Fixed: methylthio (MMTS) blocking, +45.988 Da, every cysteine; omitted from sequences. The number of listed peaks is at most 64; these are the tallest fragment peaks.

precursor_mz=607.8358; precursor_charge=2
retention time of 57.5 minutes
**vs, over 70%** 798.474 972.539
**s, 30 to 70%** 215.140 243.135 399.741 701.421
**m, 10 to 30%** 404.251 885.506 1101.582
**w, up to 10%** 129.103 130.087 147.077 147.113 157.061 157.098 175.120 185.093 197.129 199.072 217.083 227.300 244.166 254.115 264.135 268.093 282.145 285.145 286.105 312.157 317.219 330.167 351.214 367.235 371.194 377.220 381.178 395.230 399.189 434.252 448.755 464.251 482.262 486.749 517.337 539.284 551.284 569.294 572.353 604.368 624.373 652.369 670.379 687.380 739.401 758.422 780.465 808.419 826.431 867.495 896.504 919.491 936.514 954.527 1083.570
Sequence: IESSPPSISGLK, probability 99%
Chemical formula: C53H91N13O19; Theoretical neutral mass: 1213.6554 Da; Precursor error: +1.3 ppm; Intensity explained: 87%; Bonds covered: 10 of 11; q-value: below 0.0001; Protein's organism: Arabidopsis thaliana; Measured neutral mass: 1213.657 Da
What each peak is: {"147.113": "y1", "317.219": "y3", "404.251": "y4", "517.337": "y5", "604.368": "y6", "701.421": "y7", "351.214": "y7++", "798.474": "y8", "399.741": "y8++", "885.506": "y9", "972.539": "y10", "1101.582": "y11", "243.135": "b2", "330.167": "b3", "129.103": "y1-H2O", "130.087": "y1-NH3", "780.465": "y8-H2O", "867.495": "y9-H2O", "434.252": "y9-H2O++", "954.527": "y10-H2O", "1083.570": "y11-H2O", "312.157": "b3-H2O", "399.189": "b4-H2O", "215.140": "a2", "157.098": "internal SP-CO", "185.093": "internal SP", "199.072": "internal ES-H2O", "217.083": "internal ES", "264.135": "internal SPP-H2O", "282.145": "internal SPP", "395.230": "internal PPSI", "482.262": "internal PPSIS", "539.284": "internal PPSISG"}

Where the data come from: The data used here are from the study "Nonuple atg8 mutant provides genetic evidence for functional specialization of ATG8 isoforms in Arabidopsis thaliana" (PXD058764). The sample analysed here came from Arabidopsis thaliana. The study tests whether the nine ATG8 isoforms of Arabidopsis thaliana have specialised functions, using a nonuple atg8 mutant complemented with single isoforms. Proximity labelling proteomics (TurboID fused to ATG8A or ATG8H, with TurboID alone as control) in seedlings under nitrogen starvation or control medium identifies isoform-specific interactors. Recorded for this sample: strain: Col-0; material: seedlings, 7-day-old; extract: streptavidin pull-down of biotinylated proteins, on-bead trypsin digest. Proteolysis: trypsin. Data were collected with HCD fragmentation on Orbitrap Exploris 480.